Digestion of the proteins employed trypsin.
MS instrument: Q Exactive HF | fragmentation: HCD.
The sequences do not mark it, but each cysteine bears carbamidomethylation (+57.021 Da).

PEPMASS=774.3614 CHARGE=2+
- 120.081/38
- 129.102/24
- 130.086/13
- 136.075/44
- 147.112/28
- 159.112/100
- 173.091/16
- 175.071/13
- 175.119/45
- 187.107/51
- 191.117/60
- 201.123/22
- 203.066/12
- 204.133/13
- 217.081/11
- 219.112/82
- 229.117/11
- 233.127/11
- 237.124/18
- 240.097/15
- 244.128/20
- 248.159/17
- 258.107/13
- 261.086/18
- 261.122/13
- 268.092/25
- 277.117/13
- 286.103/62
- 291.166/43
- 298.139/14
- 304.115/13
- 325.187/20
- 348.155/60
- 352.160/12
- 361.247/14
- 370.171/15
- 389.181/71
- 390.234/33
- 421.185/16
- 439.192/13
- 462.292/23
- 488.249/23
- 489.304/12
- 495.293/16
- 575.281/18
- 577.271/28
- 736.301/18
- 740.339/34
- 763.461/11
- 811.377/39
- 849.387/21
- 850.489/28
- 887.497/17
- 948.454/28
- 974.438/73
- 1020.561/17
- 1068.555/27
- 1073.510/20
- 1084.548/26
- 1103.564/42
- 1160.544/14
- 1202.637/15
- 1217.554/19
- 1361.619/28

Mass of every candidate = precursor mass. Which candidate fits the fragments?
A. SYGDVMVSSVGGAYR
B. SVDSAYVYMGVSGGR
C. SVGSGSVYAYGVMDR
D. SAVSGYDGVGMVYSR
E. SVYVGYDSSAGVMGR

(C)
b and y ions matched in the spectrum: 1 for A, 3 for B, 12 for C, 1 for D and 3 for E.

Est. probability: 0.99
Identified fragments:
mz,ion
136.075,immonium Y
159.112,a(2)+
175.119,y(1)+
187.107,b(2)+
244.128,b(3)+
370.171,b(5)-H2O+
421.185,y(3)+
577.271,y(5)+
740.339,y(6)+
811.377,y(7)+
974.438,y(8)+
1073.510,y(9)+
1160.544,y(10)+
1217.554,y(11)+
1361.619,y(13)+